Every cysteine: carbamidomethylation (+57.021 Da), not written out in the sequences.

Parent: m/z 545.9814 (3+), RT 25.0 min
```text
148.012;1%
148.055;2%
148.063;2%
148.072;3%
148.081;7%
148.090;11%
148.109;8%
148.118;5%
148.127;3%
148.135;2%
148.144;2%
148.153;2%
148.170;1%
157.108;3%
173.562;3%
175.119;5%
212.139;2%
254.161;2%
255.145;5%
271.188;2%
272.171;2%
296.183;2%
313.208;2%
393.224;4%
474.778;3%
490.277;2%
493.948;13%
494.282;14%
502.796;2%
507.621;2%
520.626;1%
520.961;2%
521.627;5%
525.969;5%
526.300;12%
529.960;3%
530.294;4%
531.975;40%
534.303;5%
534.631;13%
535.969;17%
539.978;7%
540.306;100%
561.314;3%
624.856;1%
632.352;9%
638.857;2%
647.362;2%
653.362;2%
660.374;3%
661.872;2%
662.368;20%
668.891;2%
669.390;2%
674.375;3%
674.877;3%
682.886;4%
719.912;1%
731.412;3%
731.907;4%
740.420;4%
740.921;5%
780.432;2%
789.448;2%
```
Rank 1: RRPLSSHR(+14.02)AAFAPR
How sure: more likely than not
Annotated peaks:
175.119 y1
272.171 y2
490.277 y4
561.314 y5
632.352 y6
662.368 y12++
740.420 y13++
493.948 y13+++
313.208 b2
157.108 b2++
502.796 b8++
647.362 b11++
682.886 b12++
731.412 b13++
254.161 y2-H2O
255.145 y2-NH3
393.224 y7-NH3++
653.362 y12-H2O++
731.907 y13-NH3++
296.183 b2-NH3
494.282 b8-NH3++
638.857 b11-NH3++
674.375 b12-NH3++
539.978 p-H2O+++
540.306 p-NH3+++
674.877 b12-NH3++ isotope
740.921 y13++ isotope

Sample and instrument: The protease used was trypsin. Acquisition instrument: Orbitrap Fusion.